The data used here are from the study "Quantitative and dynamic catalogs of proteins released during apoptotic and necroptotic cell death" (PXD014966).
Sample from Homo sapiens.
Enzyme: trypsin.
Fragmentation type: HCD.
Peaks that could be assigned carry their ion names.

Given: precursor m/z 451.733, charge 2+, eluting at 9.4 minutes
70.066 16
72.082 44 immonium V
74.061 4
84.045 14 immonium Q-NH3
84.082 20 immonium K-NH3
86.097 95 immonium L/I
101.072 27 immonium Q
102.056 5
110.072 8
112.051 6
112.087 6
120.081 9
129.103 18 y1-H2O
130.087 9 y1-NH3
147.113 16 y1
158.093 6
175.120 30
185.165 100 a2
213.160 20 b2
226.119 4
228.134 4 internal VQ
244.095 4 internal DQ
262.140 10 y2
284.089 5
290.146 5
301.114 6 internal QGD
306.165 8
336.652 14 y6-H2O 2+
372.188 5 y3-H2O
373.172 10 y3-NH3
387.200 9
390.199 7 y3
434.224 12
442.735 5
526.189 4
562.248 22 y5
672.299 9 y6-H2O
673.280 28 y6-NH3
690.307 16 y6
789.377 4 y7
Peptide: LVQGDQDK - 0.99
Mods: none; Chemical formula: C37H63N11O15; Matched intensity: 78%; Backbone bonds with an ion: 6 of 7; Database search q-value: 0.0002; From protein: Calcium-binding and coiled-coil domain-containing protein 2 (CALCOCO2, Q13137); Order taken from the database: G4-D5